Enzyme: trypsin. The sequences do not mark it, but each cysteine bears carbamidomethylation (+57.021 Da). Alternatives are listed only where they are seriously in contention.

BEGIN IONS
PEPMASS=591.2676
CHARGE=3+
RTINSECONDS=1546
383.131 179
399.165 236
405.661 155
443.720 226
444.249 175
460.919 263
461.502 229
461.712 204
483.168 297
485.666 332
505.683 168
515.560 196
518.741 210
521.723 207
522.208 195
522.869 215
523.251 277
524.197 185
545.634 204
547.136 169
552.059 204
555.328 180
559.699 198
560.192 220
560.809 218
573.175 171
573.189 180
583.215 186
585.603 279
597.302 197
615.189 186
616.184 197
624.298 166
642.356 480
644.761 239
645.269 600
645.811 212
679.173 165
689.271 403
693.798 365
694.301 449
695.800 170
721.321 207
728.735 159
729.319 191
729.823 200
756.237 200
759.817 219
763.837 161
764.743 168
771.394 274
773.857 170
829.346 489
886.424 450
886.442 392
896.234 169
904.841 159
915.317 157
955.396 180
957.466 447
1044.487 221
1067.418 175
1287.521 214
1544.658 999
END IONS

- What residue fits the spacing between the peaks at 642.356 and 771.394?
  The gap equals 129.038 and corresponds to glutamate (E), which has a residue mass of 129.043.

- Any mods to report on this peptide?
  Yes, it carries phosphorylation on Y6.

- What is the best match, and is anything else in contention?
  * INSAVY[Phospho]SADESLSAHK, 0.99

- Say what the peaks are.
  1544.658 -> y14; 642.356 -> y6; 886.424 -> y8; 694.301 -> y12²⁺ 13C; 957.466 -> y9; 693.798 -> y12²⁺; 585.603 -> prec-NH3³⁺; 771.394 -> y7; 443.720 -> y8²⁺; 1044.487 -> y10; 1287.521 -> y11; 729.823 -> y13²⁺ 13C; 515.560 -> y14³⁺; 729.319 -> y13²⁺; 555.328 -> y5; 763.837 -> y14-H2O²⁺